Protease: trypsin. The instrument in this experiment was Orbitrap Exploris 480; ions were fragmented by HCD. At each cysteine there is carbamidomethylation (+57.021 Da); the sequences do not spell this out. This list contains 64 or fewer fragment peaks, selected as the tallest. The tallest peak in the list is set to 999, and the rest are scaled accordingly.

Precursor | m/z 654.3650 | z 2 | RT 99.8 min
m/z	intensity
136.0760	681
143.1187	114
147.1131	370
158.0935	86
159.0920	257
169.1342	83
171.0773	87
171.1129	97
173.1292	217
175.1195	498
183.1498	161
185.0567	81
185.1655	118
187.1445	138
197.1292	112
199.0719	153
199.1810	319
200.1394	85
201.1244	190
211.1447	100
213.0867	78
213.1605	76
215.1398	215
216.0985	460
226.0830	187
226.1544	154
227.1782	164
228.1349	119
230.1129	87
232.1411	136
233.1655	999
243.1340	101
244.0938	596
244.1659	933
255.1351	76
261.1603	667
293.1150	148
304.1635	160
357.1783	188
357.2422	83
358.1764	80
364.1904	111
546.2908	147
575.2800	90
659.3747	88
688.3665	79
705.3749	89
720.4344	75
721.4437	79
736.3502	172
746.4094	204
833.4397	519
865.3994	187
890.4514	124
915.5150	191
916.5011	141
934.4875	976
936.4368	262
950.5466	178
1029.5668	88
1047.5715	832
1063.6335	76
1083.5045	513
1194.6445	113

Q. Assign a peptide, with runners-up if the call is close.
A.
1. LFLTSSLLEER (0.99)

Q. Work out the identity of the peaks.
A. 175.1195 = y1 | 304.1635 = y2 | 546.2908 = y4 | 659.3747 = y5 | 746.4094 = y6 | 833.4397 = y7 | 934.4875 = y8 | 1047.5715 = y9 | 1194.6445 = y10 | 261.1603 = b2 | 158.0935 = y1-NH3 | 1029.5668 = y9-H2O | 233.1655 = a2
Apparently also in the isolation window: IIFAEGNFWGR [z=2] - 227.1782 = b2 | 232.1411 = y2 | 736.3502 = y6 | 865.3994 = y7 | 936.4368 = y8 | 1083.5045 = y9